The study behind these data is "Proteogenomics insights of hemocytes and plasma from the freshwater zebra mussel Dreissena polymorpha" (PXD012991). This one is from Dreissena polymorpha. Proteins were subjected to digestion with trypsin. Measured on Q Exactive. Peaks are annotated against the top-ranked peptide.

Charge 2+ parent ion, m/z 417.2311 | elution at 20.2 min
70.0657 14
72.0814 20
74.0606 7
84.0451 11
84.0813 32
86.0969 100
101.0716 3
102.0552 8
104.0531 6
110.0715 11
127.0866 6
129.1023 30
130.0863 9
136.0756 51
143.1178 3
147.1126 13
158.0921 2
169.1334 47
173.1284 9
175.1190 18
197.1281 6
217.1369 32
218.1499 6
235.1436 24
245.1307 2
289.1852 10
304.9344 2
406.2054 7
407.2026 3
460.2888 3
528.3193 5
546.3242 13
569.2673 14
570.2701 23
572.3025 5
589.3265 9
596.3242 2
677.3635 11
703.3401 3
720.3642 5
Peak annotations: 147.1126 y1, 218.1499 y2, 289.1852 y3, 460.2888 y4, 589.3265 y5, 720.3642 y6, 245.1307 b2, 129.1023 y1-H2O, 130.0863 y1-NH3, 572.3025 y5-NH3, 703.3401 y6-NH3, 217.1369 a2, 84.0451 immonium E-H2O, 84.0813 immonium K-NH3, 86.0969 immonium L/I, 102.0552 immonium E, 104.0531 immonium M
Best match: LMEK[Carbamyl]AAK
Chance of being right: 75%
Measured neutral mass: 832.448 Da